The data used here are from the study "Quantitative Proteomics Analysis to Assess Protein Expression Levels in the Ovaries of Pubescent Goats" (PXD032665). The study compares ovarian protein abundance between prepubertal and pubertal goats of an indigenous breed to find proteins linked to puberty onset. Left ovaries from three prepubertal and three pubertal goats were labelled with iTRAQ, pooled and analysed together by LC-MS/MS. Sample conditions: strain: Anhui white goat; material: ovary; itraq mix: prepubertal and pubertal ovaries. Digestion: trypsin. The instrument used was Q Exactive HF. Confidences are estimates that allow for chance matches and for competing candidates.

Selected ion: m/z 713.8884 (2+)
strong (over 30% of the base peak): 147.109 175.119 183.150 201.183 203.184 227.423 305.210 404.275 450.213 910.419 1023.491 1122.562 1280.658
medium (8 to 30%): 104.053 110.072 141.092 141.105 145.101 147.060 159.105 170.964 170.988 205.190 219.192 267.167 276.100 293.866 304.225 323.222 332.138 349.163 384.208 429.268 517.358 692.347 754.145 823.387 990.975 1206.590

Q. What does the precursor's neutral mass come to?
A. Applying (m/z − 1.00728) × 2 yields 1425.762 Da.

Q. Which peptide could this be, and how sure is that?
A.
* [+304.2054]-VLSMLETC[+71.0371]R [90%]

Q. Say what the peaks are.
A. {"1023.491": "y8", "404.275": "b1", "175.119": "y1", "910.419": "y7", "450.213": "y3", "305.210": "whole tag", "332.138": "y2-NH3", "692.347": "y5", "517.358": "b2", "823.387": "y6", "349.163": "y2", "104.053": "immonium M"}

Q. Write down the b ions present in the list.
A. b1 and b2.

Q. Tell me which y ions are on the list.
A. y1, y2, y3, y5, y6, y7 and y8.